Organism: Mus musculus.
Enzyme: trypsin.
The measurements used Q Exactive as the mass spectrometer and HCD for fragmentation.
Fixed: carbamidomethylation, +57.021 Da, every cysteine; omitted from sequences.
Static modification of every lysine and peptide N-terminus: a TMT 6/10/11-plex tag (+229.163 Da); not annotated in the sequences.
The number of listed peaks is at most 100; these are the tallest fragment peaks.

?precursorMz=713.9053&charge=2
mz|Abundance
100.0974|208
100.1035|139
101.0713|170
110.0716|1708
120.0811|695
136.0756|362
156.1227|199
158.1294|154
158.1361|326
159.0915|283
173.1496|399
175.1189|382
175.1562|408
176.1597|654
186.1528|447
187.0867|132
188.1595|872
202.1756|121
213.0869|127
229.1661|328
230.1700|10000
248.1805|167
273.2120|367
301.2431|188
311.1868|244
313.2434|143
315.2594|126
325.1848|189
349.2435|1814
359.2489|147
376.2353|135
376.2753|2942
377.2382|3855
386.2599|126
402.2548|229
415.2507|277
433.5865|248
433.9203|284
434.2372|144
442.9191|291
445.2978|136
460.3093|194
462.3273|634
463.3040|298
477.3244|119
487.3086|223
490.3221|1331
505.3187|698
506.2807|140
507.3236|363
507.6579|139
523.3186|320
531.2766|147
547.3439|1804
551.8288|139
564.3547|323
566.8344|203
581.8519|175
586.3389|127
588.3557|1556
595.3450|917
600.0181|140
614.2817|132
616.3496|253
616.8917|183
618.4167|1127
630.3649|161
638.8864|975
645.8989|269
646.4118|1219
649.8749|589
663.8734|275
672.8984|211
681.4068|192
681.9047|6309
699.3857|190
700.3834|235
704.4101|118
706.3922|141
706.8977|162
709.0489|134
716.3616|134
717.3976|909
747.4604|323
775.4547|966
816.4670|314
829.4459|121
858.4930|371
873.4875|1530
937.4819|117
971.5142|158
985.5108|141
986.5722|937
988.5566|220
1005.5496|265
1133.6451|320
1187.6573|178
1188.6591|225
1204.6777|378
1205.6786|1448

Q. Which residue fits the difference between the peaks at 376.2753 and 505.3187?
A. Gap 129.0434: glutamate (E), residue mass 129.0426.

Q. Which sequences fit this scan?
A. FLGVEM[+15.9949]EK - 0.99

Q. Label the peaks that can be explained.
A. imm F = 120.0811, cleaved tag = 230.1700, a(1)+ = 349.2435, y(1)-NH3+ = 359.2489, y(1)+ = 376.2753, b(1)+ = 377.2382, a(2)+ = 462.3273, y(2)-H2O+ = 487.3086, b(2)+ = 490.3221, y(2)+ = 505.3187, b(3)+ = 547.3439, y(3)-CH4SO+ = 588.3557, a(4)+ = 618.4167, b(4)+ = 646.4118, p-CH4SO++ = 681.9047, y(4)-CH4SO+ = 717.3976, a(5)+ = 747.4604, b(5)+ = 775.4547, y(5)-CH4SO+ = 816.4670, b(6)-CH4SO+ = 858.4930, y(6)-CH4SO+ = 873.4875, y(6)+ = 937.4819, y(7)-CH4SO+ = 986.5722

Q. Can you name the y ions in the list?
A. y1, y2 and y6.

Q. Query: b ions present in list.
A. b1, b2, b3, b4 and b5.

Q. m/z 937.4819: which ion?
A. The m/z 937.4819 peak is y(6)+, meaning the last 6 residues (GVEMEK), charge 1+.

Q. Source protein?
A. Ras GTPase-activating-like protein IQGAP2 (Iqgap2, Q3UQ44), residues 1525 to 1532.